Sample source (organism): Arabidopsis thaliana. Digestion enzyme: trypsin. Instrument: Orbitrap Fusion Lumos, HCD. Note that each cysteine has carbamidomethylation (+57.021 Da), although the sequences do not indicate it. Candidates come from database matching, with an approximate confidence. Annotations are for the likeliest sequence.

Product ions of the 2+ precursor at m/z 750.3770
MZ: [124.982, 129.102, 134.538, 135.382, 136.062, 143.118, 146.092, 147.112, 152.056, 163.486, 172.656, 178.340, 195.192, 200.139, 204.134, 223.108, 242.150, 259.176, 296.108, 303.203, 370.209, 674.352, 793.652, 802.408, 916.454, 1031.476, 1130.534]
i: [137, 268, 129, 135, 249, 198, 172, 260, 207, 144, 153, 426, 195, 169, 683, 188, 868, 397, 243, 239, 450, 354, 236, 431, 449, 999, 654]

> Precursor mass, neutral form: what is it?
A neutral mass of 1498.739 Da follows from (m/z − 1.00728) × 2.

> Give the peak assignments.
y1+ = 147.112, y2+ = 204.134, y3+ = 303.203, y6+ = 674.352, y8+ = 802.408, y9+ = 916.454, y10+ = 1031.476, y11+ = 1130.534, b3+ = 242.150, b4+ = 370.209, y1-H2O+ = 129.102

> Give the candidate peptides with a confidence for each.
AGLQVDNGANEQVGK
Posterior probability: 0.99
Close rivals: none

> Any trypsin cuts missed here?
Count: 0.

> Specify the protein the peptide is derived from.
Auxin efflux carrier component 7 (PIN7, Q940Y5), residues 363 to 377 (other genes whose proteins hold it: 2).

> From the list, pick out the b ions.
b3 and b4.

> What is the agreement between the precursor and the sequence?
The theoretical value, m/z 750.3761, yields a relative error of +1.2 ppm.